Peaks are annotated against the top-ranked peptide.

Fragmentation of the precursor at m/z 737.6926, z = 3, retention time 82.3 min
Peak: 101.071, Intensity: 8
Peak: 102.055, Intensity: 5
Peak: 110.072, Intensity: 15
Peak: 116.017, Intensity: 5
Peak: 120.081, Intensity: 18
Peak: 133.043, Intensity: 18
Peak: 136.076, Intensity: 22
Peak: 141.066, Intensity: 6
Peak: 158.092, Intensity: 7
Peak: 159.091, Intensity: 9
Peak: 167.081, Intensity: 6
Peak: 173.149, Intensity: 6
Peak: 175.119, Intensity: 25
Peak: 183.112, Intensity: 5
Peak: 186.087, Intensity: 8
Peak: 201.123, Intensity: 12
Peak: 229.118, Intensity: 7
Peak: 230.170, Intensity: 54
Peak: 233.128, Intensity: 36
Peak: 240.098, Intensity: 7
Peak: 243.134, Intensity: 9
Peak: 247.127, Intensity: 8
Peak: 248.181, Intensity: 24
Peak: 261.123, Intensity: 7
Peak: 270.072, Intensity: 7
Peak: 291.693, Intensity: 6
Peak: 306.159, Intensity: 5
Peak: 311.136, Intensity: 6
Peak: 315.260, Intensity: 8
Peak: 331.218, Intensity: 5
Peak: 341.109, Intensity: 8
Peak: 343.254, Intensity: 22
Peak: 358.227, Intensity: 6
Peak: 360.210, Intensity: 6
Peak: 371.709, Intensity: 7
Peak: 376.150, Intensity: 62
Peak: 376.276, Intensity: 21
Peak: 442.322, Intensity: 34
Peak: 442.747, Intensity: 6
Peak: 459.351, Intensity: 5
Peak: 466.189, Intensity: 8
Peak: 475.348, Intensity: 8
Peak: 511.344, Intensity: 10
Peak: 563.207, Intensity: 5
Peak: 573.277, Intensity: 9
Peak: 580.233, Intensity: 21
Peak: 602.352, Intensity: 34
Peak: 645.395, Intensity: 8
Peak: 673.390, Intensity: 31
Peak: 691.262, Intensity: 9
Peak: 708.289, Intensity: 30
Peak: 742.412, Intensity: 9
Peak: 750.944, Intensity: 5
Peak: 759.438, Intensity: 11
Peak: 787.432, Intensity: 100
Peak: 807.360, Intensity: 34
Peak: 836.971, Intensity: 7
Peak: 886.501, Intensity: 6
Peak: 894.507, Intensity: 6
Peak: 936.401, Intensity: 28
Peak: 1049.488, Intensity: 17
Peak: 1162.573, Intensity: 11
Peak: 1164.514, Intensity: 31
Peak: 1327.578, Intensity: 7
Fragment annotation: 175.119 y1, 306.159 y2, 466.189 y3, 580.233 y4, 708.289 y5, 807.360 y6, 936.401 y7, 1049.488 y8, 1164.514 y9, 1327.578 y10, 343.254 b1, 442.322 b2, 602.352 b3, 673.390 b4, 787.432 b5, 1162.573 b8, 158.092 y1-NH3, 563.207 y4-NH3, 691.262 y5-NH3, 315.260 a1, 645.395 a4, 759.438 a5, 186.087 int AN, 201.123 int DL-CO, 229.118 int DL, 233.128 int PY-CO, 243.134 int LE, 261.123 int PY, 376.150 int PYD, 101.071 immonium Q, 102.055 immonium E, 133.043 immonium C(cam), 136.076 immonium Y, 230.170 whole tag
Candidate: [TMT6plex]-LVC[Carbamidomethyl]ANPYDLEVQNC[Carbamidomethyl]MR (99%)
PTMs: a TMT 6/10/11-plex tag on the N-terminus, carbamidomethylation on C3 and carbamidomethylation on C14
Calculated mass: 2210.0485 Da
Error: +3.4 ppm
Intensity explained: 74%
Bond coverage: 15 of 15
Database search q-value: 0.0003
Source protein: C-C motif chemokine ligand 23 (CCL23, A0A8C0RPY4)
Location: 88-103
Taxon: Canis lupus
Observed mass: 2210.056 Da

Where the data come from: The origin of the sample is Canis lupus familiaris. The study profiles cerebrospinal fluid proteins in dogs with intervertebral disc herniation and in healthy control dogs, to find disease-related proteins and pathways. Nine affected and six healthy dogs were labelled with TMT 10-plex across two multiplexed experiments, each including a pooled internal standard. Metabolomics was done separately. Sample details: material: cerebrospinal fluid; multiplexed groups: intervertebral disc herniation and healthy control, with pooled internal standard. Digestion of the proteins employed trypsin. Spectra were acquired on Q Exactive Plus.